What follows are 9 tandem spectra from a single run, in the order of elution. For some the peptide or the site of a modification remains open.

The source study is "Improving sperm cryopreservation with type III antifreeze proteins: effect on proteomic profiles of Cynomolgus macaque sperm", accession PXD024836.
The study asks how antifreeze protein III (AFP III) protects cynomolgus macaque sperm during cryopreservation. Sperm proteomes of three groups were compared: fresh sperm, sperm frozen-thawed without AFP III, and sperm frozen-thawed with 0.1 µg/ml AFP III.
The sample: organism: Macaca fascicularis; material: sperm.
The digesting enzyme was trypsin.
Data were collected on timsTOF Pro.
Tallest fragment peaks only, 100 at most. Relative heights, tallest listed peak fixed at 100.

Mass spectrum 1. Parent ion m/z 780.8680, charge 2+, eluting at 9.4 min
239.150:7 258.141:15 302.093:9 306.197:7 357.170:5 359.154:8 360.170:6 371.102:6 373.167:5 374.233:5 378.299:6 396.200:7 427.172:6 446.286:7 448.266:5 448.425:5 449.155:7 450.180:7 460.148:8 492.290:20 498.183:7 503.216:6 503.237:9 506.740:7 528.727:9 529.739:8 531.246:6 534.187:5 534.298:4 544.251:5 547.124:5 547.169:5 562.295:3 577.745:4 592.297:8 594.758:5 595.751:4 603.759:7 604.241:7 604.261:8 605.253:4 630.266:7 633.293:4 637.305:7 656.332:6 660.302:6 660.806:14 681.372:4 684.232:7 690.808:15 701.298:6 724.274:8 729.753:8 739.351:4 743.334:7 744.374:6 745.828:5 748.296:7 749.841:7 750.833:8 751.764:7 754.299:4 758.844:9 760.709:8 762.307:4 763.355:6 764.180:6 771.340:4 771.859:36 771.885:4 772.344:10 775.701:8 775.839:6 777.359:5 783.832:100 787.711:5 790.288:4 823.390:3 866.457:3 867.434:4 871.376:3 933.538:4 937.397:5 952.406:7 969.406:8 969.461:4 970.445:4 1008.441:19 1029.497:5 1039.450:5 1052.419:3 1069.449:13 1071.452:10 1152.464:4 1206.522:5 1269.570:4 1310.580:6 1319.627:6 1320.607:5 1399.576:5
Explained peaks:
258.141: y2-17
374.233: y3
492.290: b4
562.295: b5-17
592.297: y5
594.758: y10-18^2
603.759: y10^2
604.261: y10^2 13C
660.302: y11^2
739.351: b6
771.885: parent-18^2
823.390: b7-17
952.406: b8-17
969.461: b8
1039.450: b9-17
1052.419: y9-17
1069.449: y9
1206.522: y10
1269.570: b11-17
1319.627: y11
Interpretation: QIIHSC(+57.02)TESMVQK (confidence 99%)
Modified residues: carbamidomethylation on C6; Calculated monoisotopic mass: 1559.7436 Da; Precursor neutral mass: 1559.721 Da; Specificity: one end was not made by the enzyme

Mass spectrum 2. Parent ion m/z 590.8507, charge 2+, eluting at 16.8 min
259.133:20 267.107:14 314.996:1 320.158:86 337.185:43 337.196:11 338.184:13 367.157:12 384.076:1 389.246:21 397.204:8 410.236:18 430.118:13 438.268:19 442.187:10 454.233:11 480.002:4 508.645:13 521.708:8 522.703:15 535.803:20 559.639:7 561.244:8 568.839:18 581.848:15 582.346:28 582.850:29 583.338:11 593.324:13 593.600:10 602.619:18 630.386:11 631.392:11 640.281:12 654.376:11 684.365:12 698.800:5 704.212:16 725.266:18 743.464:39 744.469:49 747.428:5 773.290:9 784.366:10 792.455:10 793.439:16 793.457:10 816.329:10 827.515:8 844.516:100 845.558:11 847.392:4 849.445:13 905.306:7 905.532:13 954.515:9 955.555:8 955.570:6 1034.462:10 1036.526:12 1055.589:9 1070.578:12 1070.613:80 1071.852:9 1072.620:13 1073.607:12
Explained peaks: none made
Interpretation: unassigned
Precursor neutral mass: 1179.687 Da

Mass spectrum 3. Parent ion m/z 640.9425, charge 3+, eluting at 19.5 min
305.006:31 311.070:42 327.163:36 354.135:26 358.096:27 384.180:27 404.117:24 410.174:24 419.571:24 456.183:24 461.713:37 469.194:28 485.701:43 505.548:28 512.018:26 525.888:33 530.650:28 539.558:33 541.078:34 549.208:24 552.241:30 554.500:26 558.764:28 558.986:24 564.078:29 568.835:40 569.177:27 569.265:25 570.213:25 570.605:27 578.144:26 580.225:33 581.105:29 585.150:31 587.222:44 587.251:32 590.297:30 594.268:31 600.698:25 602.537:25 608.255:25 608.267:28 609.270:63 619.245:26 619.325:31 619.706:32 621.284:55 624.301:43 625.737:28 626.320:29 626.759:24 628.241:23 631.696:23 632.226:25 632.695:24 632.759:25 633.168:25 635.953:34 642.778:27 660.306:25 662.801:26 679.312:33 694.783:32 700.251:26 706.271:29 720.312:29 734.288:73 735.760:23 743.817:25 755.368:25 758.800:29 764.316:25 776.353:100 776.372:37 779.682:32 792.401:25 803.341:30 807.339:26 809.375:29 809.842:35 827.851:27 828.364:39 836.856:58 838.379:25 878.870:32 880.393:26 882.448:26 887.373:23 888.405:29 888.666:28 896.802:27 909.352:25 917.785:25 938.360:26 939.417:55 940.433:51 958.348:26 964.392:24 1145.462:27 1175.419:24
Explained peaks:
384.180: y3
594.268: y10^2
608.267: y5
662.801: y11^2
679.312: y6
734.288: b6
776.372: y7
827.851: y14-18^2
836.856: y14^2
887.373: y15^2
939.417: y8
964.392: b8-18
1145.462: b9
Interpretation: FTSTC(+57.02)HFTYPASHDLH (confidence 90%)
Modified residues: carbamidomethylation on C5; Calculated monoisotopic mass: 1919.8261 Da; Precursor neutral mass: 1919.806 Da; Specificity: one end was not made by the enzyme

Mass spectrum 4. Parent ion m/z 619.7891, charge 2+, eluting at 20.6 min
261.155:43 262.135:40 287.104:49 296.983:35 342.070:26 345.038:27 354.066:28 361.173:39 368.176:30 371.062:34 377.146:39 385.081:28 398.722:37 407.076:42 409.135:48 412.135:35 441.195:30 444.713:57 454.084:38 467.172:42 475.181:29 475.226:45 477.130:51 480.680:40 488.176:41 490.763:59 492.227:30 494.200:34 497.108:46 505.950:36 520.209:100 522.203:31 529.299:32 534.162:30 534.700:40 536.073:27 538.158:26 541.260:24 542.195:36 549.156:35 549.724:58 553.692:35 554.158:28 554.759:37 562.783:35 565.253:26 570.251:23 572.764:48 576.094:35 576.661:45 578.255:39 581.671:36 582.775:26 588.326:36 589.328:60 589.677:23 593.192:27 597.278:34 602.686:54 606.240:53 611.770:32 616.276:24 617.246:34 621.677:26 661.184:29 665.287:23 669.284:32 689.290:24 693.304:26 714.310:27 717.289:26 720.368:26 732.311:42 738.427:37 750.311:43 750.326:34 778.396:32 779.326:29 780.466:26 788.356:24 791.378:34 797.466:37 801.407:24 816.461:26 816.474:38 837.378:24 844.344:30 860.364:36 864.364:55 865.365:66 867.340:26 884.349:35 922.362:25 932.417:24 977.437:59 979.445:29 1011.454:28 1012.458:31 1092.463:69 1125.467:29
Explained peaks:
262.135: y2
520.209: b5
588.326: y5
732.311: b7-18
750.311: b7
864.364: b8
977.437: b9
1011.454: y9-17
1012.458: y9-17 13C
1092.463: b10
Interpretation: D(-18.01)IDGHMVNLDK (confidence 20%); alternatively DID(-18.01)GHMVNLDK (confidence 15%)
The doubt is over which residue is modified.
Precursor neutral mass: 1237.564 Da

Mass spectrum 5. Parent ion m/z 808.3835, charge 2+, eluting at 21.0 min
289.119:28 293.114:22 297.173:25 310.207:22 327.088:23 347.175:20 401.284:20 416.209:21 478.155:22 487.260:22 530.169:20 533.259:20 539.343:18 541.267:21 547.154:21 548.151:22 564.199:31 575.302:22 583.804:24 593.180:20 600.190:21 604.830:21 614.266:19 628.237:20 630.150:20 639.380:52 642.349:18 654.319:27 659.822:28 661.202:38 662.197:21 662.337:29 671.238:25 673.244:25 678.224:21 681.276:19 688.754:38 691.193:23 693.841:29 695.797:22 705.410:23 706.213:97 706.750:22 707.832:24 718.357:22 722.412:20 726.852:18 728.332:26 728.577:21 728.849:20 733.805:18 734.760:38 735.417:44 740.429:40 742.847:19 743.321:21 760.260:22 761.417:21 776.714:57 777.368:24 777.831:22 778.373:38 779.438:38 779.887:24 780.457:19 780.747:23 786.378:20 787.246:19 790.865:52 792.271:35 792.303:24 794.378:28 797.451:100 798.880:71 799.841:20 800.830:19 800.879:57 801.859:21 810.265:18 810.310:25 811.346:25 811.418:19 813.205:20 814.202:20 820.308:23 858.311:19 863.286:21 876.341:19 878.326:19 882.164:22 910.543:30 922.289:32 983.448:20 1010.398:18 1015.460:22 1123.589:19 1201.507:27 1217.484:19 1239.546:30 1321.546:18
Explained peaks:
293.114: b2
401.284: y3
604.830: y11^2
662.337: y12^2
718.357: y13-17^2
726.852: y13^2
740.429: y6
779.438: y7-18
797.451: y7
858.311: b8-18
876.341: b8
910.543: y8
Interpretation: YEDSNN(-17.03)LGTTHLLR (confidence 20%); alternatively YEDSN(-17.03)NLGTTHLLR (confidence 20%)
The doubt is over which residue is modified.
Precursor neutral mass: 1614.752 Da

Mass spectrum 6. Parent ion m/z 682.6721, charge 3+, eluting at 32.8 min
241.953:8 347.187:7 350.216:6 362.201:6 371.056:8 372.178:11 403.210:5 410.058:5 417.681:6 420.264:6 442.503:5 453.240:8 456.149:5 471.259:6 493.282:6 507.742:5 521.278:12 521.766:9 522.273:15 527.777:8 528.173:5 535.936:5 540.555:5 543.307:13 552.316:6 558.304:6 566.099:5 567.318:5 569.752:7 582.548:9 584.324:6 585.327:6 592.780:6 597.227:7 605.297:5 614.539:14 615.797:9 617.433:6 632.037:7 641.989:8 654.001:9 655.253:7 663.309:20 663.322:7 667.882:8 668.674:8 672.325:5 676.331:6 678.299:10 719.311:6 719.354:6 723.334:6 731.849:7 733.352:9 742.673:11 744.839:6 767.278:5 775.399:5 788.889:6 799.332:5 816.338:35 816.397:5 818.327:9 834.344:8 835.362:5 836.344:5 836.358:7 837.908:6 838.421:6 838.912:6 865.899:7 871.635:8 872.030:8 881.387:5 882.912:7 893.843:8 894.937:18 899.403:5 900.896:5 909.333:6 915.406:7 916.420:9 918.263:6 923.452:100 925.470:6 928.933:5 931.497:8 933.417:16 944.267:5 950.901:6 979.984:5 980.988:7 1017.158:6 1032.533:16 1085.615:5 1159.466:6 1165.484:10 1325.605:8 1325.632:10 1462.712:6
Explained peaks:
350.216: int(VIH)
362.201: y3
372.178: b4
453.240: b5-18
471.259: b5
507.742: y10^2
567.318: b6-17
605.297: y5
663.322: y13^2
723.334: y14-17^2
731.849: y14^2
799.332: y8-17
816.338: y8
837.908: y16^2
894.937: y17^2
915.406: y9
923.452: y18^2
979.984: y19^2
1032.533: b10
1325.632: y13
1462.712: y14
Interpretation: SLGNVIHPDVVVN(-17.03)GGQDQSK (confidence 50%); alternatively SLGNVIHPDVVVNGGQ(-17.03)DQSK (confidence 20%)
The doubt is over which residue is modified.
Precursor neutral mass: 2044.994 Da

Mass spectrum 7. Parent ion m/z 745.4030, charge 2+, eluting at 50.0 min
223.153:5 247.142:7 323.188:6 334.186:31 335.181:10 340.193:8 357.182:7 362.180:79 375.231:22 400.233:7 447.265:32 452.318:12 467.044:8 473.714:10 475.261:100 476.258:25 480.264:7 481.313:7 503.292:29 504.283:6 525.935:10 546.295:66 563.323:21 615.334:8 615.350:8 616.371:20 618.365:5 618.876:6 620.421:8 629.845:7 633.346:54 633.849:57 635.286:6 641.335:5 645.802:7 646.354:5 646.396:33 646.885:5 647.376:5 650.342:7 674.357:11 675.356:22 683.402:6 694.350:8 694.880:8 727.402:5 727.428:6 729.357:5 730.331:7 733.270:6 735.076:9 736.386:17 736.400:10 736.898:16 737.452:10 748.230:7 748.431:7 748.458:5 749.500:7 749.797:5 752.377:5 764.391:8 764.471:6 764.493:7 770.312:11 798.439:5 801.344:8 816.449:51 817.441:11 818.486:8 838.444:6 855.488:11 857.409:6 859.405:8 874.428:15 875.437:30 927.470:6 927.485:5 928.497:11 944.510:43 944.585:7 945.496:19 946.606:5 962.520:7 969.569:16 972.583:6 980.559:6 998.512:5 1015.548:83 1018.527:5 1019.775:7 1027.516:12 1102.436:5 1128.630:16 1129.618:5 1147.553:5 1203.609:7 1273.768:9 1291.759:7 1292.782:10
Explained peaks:
334.186: a3
362.180: b3
375.231: y3
447.265: a4
475.261: b4
503.292: y4
546.295: b5
616.371: y5
633.346: y11^2
633.849: y11^2 13C
674.357: b6
727.402: y6-18
736.400: parent-18^2
736.898: parent-17^2
798.439: y7-18
816.449: y7
857.409: b8-17
874.428: b8
927.485: y8-17
944.510: y8
998.512: y9-17
1015.548: y9
1128.630: y10
Interpretation: (-18.01)-ELHLAQAEIQSLR (confidence 75%)
Precursor neutral mass: 1488.791 Da

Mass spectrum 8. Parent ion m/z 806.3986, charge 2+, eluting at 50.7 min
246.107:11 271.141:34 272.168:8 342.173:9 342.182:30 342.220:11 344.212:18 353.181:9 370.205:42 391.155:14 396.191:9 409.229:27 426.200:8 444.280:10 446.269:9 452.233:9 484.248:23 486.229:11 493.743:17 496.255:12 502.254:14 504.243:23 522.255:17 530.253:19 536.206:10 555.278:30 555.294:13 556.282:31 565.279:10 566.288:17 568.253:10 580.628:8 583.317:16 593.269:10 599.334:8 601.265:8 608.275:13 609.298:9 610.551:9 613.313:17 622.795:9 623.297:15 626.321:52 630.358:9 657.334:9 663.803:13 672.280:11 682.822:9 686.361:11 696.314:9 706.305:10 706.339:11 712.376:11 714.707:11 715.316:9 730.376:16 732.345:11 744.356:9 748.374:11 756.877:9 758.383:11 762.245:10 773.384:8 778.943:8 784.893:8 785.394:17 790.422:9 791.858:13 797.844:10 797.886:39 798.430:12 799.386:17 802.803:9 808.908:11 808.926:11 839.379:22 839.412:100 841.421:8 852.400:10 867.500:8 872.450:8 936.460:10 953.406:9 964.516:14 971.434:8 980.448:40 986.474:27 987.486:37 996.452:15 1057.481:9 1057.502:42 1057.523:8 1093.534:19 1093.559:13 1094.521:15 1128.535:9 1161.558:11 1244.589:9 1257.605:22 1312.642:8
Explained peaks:
271.141: b3
272.168: y2
342.173: int(GVNA)
370.205: b4
409.229: y3
484.248: b5
493.743: y8^2
555.294: b6
609.298: b7-17
613.313: y5
626.321: b7
773.384: b8
797.886: parent-17^2
839.412: y7
986.474: y8
1057.523: y9
1128.535: y10
Interpretation: (+43.01)-GLGVNAAFPEGFHPR (confidence 90%)
Modified residues: carbamylation on the N-terminus; Calculated monoisotopic mass: 1610.7954 Da; Precursor neutral mass: 1610.783 Da

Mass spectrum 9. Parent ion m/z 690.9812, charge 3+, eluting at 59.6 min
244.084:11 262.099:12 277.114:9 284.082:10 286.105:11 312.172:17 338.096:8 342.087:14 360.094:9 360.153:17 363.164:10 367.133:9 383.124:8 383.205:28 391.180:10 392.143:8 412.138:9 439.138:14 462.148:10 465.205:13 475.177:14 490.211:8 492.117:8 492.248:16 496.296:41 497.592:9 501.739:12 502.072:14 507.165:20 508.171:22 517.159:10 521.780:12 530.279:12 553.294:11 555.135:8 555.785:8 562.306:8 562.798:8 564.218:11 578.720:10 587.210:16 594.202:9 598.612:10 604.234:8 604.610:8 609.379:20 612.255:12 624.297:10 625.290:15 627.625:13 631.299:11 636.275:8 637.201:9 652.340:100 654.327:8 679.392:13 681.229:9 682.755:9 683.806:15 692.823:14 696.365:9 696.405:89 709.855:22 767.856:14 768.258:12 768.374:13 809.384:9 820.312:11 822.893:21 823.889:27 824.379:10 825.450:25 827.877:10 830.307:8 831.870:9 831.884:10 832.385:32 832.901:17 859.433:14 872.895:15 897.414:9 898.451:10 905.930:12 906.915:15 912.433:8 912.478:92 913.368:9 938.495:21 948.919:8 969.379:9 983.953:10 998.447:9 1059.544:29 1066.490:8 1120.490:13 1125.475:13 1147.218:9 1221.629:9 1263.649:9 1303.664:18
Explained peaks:
262.099: b3
312.172: y2
360.153: int(DPF)
383.205: y3
392.143: int(FED)
475.177: int(DDPF)
496.296: y4
507.165: int(FEDD)
530.279: y9^2
609.379: y5
652.340: y11^2
679.392: y6-17
696.405: y6
709.855: y12^2
768.258: b7
822.893: y14-18^2
825.450: y7
831.884: y14^2
912.478: y8
948.919: b17^2
983.953: y17-17^2
1059.544: y9
1303.664: y11
Interpretation: SSSFEDDPFFSESILAHR (confidence 99%)
Modified residues: none; Calculated monoisotopic mass: 2069.9330 Da; Precursor neutral mass: 2069.922 Da; Specificity: one end was not made by the enzyme